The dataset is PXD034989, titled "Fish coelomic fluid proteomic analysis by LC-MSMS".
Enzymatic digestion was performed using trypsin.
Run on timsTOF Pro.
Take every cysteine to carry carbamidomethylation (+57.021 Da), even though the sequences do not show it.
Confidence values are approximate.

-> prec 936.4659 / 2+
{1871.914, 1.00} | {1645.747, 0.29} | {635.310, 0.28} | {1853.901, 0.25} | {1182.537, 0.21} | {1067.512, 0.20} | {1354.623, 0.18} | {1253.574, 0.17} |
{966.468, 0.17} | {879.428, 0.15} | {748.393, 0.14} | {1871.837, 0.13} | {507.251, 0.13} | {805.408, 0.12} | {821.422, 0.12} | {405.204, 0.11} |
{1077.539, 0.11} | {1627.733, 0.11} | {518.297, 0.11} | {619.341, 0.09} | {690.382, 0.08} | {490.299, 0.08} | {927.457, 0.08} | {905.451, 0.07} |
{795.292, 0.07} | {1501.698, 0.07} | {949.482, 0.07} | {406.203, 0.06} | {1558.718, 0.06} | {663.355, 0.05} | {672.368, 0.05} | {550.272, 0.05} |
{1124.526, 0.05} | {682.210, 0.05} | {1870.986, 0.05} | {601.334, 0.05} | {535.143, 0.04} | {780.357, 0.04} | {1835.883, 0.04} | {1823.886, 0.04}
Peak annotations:
y(4)+: 406.20
y(5)+ +T: 507.25
y(6)+ +Q: 635.31
y(7)+ +I: 748.39
y(8)+ +M: 879.43
y(9)+ +S: 966.47
y(10)+ +T: 1067.51
y(11)+ +D: 1182.54
y(12)+ +A: 1253.57
y(13)+ +T: 1354.62
y(14)+ +F: 1501.70
y(15)+ +G: 1558.72
y(16)+ +S: 1645.75
b(5)+: 518.30
b(6)+ +T: 619.34
b(7)+ +A: 690.38
b(8)+ +D: 805.41
b(11)+ +TSM: 1124.53
y(16)-H2O+: 1627.73
b(6)-H2O+: 601.33
b(7)-H2O+: 672.37
a(5)+: 490.30
precursor-H2O++: 927.46
precursor+: 1871.91
What it could be:
1. LLSGFTADTSMIQTSSGR - 99%
PTMs: none; Elemental formula: C78H130N22O29S; Precursor mass error: +4.1 ppm; Cleavages seen: 13 of 17
Further peaks fit a co-eluting peptide: DSDGCFIQQGTLFNNR [z=2] - b(5)+ 535.14, y(4)+ 550.27, y(5)+ 663.36, b(6)+ 682.21, b(7)+ 795.29, y(7)+ 821.42, y(8)+ 949.48, y(9)+ 1077.54